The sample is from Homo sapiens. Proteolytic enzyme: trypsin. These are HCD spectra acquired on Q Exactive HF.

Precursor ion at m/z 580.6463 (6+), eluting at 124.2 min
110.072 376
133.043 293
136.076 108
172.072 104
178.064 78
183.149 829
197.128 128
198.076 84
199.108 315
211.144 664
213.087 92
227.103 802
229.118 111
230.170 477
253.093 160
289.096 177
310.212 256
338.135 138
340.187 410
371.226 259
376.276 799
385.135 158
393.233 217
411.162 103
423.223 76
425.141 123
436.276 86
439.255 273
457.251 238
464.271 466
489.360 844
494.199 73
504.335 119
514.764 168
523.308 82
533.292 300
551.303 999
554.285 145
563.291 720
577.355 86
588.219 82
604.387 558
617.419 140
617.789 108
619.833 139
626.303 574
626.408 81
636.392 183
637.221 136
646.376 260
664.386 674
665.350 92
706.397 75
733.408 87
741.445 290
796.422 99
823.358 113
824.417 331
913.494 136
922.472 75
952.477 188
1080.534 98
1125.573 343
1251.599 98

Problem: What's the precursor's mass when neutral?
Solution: In daltons, 3477.834, from (m/z − 1.00728) × 6.

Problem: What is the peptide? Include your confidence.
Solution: (+229.16)-YASIC(+57.02)QQNGIVPIVEPEILPDGDHDLK(+229.16), 99%

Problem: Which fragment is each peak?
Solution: y1 (376.276), y2 (489.360), y3 (604.387), y4 (741.445), y4²⁺ (371.226), y6 (913.494), y6²⁺ (457.251), y7²⁺ (514.764), y8 (1125.573), y8²⁺ (563.291), y9²⁺ (619.833), b1 (393.233), b2 (464.271), b3 (551.303), b4 (664.386), b5 (824.417), b6 (952.477), b7 (1080.534), b9 (1251.599), y8-H2O²⁺ (554.285), b3-H2O (533.292), b4-H2O (646.376), a2 (436.276), a3 (523.308), a4 (636.392), a5 (796.422), internal NG (172.072), internal PI-CO (183.149), internal VP (197.128), internal EP-CO (199.108), internal PI (211.144), internal PD (213.087), internal EP (227.103), internal VE (229.118), internal DH (253.093), internal C(+57.02)Q (289.096), internal IVP (310.212), internal PEI (340.187), internal PDGD (385.135), internal DGDH (425.141), internal PIVE (439.255), internal PDGDHD (637.221), internal PIVEPE (665.350), immonium H (110.072), immonium C(cam) (133.043), immonium Y (136.076), tag ion (230.170)